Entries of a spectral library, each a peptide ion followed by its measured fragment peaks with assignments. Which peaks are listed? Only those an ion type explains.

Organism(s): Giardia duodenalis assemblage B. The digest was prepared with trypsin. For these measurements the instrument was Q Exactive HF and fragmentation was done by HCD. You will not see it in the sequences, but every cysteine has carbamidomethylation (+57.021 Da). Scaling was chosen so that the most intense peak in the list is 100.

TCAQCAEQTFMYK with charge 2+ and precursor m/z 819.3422
120.080 23 F immonium
129.102 52 y1-H2O
130.086 31 y1-NH3
136.075 49 Y immonium
147.113 42 y1
262.085 100 b2
310.178 39 y2
333.122 36 b3
441.216 28 y3
588.283 26 y4
689.331 29 y5
817.384 19 y6
946.425 33 y7
1017.464 52 y8
1177.499 71 y9
1288.516 24 y10-NH3
1305.548 28 y10
1376.603 51 y11
Confidence in the match: firm

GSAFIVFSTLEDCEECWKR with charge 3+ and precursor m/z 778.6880
175.119 93 y1
185.165 40 IV-CO internal
198.087 100 b3-H2O
213.160 37 IV internal
216.097 58 b3
233.164 56 FI-CO internal
245.075 45 ED internal
261.158 51 FI internal
335.171 54 a4
363.166 50 b4
806.833 50 y12(2+)
880.372 72 y13(2+)
907.406 37 y6
929.913 74 y14(2+)
1067.437 57 y7
1182.462 58 y8
1311.503 78 y9
1424.589 33 y10
1612.663 37 y12
Confidence in the match: firm

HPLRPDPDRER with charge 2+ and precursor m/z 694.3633
110.072 3 H immonium
157.109 3 y1-H2O
175.119 45 y1
235.119 4 b2
286.152 3 y2-H2O
304.161 7 y2
330.195 2 b3-H2O
442.254 3 y3-H2O
460.263 21 y3
498.231 5 PDRE internal
504.308 4 b4
607.307 7 b10(2+)
654.332 34 y5-H2O
672.342 47 y5
685.358 96 precursor-H2O(2+)
698.368 5 b6-H2O
716.384 100 b6
928.461 17 b8
1066.562 2 b9-H2O
1084.560 5 b9
1196.589 2 b10-NH3
1213.600 6 b10
Confidence in the match: firm

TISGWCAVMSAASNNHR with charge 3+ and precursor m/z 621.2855
159.091 18 W immonium
175.119 10 y1
187.144 100 a2
215.139 17 b2
232.075 6 CA internal
331.141 12 SGW internal
627.294 9 y5
659.292 5 y12(2+)
698.333 14 y6
769.367 11 y7
824.362 7 y15(2+)
856.400 27 y8
987.440 32 y9
1086.512 12 y10
1157.545 9 y11
1317.572 4 y12
Confidence in the match: firm